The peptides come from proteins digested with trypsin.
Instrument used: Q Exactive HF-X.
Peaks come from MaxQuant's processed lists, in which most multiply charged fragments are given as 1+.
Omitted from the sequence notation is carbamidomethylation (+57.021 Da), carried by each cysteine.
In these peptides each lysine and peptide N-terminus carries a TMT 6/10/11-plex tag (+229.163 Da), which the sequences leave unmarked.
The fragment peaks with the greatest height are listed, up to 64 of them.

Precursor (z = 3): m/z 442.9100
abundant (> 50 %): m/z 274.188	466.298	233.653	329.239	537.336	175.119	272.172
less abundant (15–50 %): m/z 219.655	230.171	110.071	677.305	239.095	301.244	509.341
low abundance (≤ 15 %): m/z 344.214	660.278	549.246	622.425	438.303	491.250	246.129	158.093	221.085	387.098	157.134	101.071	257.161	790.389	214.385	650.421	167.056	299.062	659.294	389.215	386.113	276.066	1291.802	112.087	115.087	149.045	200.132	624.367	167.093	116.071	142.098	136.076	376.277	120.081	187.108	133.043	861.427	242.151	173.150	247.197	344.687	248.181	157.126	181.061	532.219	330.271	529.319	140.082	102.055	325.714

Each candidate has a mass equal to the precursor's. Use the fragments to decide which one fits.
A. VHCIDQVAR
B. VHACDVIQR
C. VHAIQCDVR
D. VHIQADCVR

C
Tally of matched b and y ions: 5 for A, 7 for B, 13 for C and 7 for D.

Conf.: 99%
Matched peaks: 101.07 = Imm-Q | 110.07 = Imm-H | 112.09 = Imm-R-NH3 | 133.04 = Imm-C(cam) | 158.09 = y1-NH3 | 175.12 = y1 | 230.17 = cleaved tag | 233.65 = b2 2+ | 242.15 = int. IQ | 257.16 = y2-NH3 | 274.19 = y2 | 276.07 = int. CD | 301.24 = a1 | 325.71 = b4 2+ | 329.24 = b1 | 389.22 = y3 | 438.30 = a2 | 466.30 = b2 | 509.34 = a3 | 532.22 = y4-NH3 | 537.34 = b3 | 549.25 = y4 | 622.43 = a4 | 650.42 = b4 | 659.29 = y5-H2O | 660.28 = y5-NH3 | 677.31 = y5 | 790.39 = y6 | 861.43 = y7